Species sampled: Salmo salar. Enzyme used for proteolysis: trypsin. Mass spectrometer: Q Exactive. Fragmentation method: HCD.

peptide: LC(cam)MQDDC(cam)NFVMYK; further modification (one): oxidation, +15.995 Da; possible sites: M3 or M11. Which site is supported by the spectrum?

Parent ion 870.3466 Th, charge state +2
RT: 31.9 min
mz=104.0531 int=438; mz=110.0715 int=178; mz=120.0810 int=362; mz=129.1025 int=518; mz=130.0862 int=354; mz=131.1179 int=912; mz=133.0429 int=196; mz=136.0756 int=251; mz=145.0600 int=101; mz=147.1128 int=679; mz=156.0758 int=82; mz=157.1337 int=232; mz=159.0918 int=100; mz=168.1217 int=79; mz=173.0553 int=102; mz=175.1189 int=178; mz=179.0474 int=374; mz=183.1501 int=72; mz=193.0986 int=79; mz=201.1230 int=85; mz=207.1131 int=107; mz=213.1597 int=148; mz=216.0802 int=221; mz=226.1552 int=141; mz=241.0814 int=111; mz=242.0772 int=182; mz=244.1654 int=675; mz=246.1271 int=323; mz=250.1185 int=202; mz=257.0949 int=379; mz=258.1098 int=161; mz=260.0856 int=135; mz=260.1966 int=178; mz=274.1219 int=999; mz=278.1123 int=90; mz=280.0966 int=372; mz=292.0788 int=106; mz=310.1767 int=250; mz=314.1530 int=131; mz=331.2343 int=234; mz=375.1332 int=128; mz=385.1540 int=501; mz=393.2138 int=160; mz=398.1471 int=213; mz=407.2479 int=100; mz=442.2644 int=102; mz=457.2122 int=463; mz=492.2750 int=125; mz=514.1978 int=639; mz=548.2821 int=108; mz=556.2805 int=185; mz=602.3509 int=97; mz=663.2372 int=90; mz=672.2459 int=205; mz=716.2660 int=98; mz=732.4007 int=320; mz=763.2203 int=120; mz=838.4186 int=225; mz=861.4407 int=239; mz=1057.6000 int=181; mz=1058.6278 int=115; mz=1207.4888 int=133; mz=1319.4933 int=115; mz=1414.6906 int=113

The site that agrees with y_3 at 457.2122 and y_4 at 556.2805 is M11 and not M3. Localized to M11: LC(cam)MQDDC(cam)NFVM(ox)YK.

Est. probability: 99%
Fragment matches:
104.0531 imm M
120.0810 imm F
129.1025 y_1-H2O
130.0862 y_1-NH3
133.0429 imm C(cam)
136.0756 imm Y
147.1128 y_1
246.1271 a_2
274.1219 b_2
310.1767 y_2
375.1332 MQD internal
393.2138 y_3-CH4SO
457.2122 y_3
556.2805 y_4